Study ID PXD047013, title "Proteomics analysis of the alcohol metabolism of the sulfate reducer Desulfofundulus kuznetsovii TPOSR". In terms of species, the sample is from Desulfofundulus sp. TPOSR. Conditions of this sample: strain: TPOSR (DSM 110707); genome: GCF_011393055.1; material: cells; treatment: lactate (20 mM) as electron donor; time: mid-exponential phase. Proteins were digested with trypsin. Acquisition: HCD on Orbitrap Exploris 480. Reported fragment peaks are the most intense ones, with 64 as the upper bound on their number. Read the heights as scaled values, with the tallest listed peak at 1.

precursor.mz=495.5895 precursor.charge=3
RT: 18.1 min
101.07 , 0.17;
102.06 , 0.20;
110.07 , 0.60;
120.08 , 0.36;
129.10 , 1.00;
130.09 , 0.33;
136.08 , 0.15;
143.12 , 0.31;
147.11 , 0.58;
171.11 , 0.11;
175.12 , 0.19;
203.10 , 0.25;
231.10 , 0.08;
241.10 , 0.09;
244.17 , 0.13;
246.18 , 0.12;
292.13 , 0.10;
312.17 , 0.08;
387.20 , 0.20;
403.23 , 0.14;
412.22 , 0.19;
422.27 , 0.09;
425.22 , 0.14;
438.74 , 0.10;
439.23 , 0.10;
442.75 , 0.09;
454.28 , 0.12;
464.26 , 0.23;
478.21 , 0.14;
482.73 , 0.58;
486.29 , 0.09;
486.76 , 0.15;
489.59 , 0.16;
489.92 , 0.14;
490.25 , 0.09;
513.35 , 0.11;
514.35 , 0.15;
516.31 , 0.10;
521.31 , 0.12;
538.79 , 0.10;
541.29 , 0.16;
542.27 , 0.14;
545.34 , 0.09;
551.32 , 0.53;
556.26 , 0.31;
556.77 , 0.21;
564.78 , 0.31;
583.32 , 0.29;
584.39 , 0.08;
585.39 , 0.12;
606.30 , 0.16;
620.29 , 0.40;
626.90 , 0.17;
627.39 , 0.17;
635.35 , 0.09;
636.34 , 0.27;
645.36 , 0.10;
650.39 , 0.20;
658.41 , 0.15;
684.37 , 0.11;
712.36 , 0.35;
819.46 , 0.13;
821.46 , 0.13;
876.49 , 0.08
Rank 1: RPSIEEHDFQVK
Est. probability: 0.99
Other candidates: none found
Formula: C65H101N19O21
Theoretical neutral mass: 1483.7419 Da
Precursor mass error: +3.2 ppm
Share of listed intensity explained: 51%
Cleavages seen: 8 of 11
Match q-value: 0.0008
Stretches of unproven order: R1-I4
Fragment matches: imm. Q (101.07), imm. E (102.06), imm. H (110.07), imm. F (120.08), y1-H2O (129.10), y1-NH3 (130.09), y1 (147.11), y2 (246.18), y6 2+ (387.20), b7 2+ (425.22), b4 (454.28), b8 2+ (482.73), precursor-H2O 3+ (489.59), precursor-NH3 3+ (489.92), y4 (521.31), b9 2+ (556.26), b5 (583.32), b10 2+ (620.29), y5 (636.34), a6 (684.37), b6 (712.36)